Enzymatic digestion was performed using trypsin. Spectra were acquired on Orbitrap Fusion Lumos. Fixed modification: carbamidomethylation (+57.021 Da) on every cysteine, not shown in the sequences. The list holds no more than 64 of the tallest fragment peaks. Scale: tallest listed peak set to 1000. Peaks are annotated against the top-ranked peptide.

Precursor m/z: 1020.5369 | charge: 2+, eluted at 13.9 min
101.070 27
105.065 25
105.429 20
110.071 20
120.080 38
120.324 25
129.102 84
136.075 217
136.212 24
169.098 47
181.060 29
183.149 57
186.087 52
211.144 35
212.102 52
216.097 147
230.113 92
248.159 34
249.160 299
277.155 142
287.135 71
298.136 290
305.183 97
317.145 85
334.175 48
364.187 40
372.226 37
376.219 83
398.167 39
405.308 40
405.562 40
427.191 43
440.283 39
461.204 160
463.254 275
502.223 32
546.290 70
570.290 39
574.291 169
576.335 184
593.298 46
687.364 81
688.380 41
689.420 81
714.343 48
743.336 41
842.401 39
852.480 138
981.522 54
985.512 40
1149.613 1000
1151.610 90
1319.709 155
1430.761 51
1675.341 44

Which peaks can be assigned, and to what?
248.159 [y2 +TK]; 305.183 [y3 +G]; 376.219 [y4 +A]; 463.254 [y5 +S]; 576.335 [y6 +L]; 689.420 [y7 +L]; 852.480 [y8 +Y]; 981.522 [y9 +E]; 1149.613 [y11 +PA]; 1319.709 [y13 +GL]; 277.155 [b2 +YI]; 364.187 [b3 +S]; 593.298 [b5 +QT]; 129.102 [y1-H2O]; 1430.761 [y14-NH3]; 249.160 [a2]; 169.098 [int(PA)]; 183.149 [int(LP-CO)]; 186.087 [int(QG)]; 211.144 [int(LP)]; 212.102 [int(QT-H2O)]; 216.097 [int(SQ)]; 230.113 [int(QT)]; 287.135 [int(TQG)]; 317.145 [int(SQT)]; 461.204 [int(PAEY)]; 574.291 [int(PAEYL)]; 101.070 [Imm-Q]; 136.075 [Imm-Y]

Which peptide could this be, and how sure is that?
YISQTQGLPAEYLLSAGTK (99%)

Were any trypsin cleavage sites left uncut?
None.

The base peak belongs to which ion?
The peak at m/z 1149.613 is y11: the last 11 residues (PAEYLLSAGTK), charge 1+.

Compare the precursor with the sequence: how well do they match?
The calculated value is m/z 1020.5360, and the resulting error is +0.8 ppm.